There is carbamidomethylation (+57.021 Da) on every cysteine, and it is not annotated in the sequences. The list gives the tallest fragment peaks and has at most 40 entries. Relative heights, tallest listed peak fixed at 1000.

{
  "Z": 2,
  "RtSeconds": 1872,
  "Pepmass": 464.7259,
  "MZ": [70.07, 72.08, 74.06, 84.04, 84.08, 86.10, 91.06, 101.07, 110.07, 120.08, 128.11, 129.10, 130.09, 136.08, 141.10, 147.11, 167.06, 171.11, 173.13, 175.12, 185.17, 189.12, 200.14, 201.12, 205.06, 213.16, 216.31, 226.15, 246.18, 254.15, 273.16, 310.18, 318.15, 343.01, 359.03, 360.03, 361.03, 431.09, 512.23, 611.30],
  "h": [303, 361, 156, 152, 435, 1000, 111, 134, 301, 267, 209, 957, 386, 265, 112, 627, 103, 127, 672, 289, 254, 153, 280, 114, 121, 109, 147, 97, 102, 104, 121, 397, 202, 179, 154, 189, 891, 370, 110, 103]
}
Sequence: M[Oxidation]GIVSDYK
How sure: very strong
Mods: oxidation on M1; Calculated mass: 927.4372 Da; Precursor error: +0.1 ppm; Matched intensity: 45%; Bonds covered: 5 of 7; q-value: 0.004; From protein: Ubiquitin-like modifier-activating enzyme 5 (Uba5, Q8VE47); Residues: 60-67
Explained peaks: [(86.10, "immonium L/I"), (129.10, "y1-H2O"), (147.11, "y1"), (84.08, "immonium K-NH3"), (310.18, "y2"), (130.09, "y1-NH3"), (72.08, "immonium V"), (136.08, "immonium Y"), (318.15, "b3"), (205.06, "b2"), (512.23, "y4"), (254.15, "b3-CH4SO"), (611.30, "y5")]

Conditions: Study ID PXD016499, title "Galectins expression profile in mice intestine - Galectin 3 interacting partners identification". Derived from Mus musculus. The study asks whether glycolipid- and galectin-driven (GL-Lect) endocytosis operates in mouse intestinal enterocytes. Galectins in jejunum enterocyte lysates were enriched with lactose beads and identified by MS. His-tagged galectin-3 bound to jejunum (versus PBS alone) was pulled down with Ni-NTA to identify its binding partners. The sample: strain: C57BL/6; material: jejunum enterocytes. Enzyme used for proteolysis: trypsin. Fragmented using HCD.